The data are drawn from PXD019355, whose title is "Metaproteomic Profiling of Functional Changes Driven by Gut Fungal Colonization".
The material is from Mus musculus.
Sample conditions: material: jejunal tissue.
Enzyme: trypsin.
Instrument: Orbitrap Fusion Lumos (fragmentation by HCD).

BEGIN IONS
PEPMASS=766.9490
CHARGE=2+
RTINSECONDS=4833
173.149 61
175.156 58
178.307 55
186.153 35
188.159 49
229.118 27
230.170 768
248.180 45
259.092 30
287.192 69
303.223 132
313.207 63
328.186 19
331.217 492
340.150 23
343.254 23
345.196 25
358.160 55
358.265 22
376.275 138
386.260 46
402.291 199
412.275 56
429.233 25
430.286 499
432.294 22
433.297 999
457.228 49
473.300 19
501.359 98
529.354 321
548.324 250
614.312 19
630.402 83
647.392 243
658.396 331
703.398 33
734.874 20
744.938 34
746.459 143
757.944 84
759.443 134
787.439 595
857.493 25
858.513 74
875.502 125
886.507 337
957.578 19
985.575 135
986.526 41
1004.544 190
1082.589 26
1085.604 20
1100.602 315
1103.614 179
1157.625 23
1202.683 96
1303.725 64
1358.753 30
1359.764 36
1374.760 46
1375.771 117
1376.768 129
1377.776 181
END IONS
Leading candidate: (+229.16)-TVVEEVVDGK(+229.16) [very high]
Molecular formula: C62[13C]8H119N13[15N]2O22
Calculated mass: 1531.8863 Da
Precursor mass error: -1.9 ppm
Intensity explained: 85%
Bond coverage: 9 of 9
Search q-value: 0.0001
Protein: Keratin, type I cytoskeletal 20 (Krt20, Q9D312)
Taxon: Mus musculus
Precursor neutral mass: 1531.883 Da
Labelled peaks:
376.275 → y1
433.297 → y2
548.324 → y3
647.392 → y4
746.459 → y5
875.502 → y6
1004.544 → y7
1103.614 → y8
1202.683 → y9
331.217 → b1
430.286 → b2
529.354 → b3
658.396 → b4
787.439 → b5
886.507 → b6
985.575 → b7
1100.602 → b8
1157.625 → b9
358.265 → y1-H2O
857.493 → y6-H2O
986.526 → y7-H2O
1085.604 → y8-H2O
412.275 → b2-H2O
1082.589 → b8-H2O
303.223 → a1
402.291 → a2
501.359 → a3
630.402 → a4
759.443 → a5
858.513 → a6
957.578 → a7
757.944 → precursor-H2O++
229.118 → VE internal
259.092 → EE internal
328.186 → VVE internal
340.150 → VEE-H2O internal
358.160 → VEE internal
457.228 → VVEE internal
230.170 → tag ion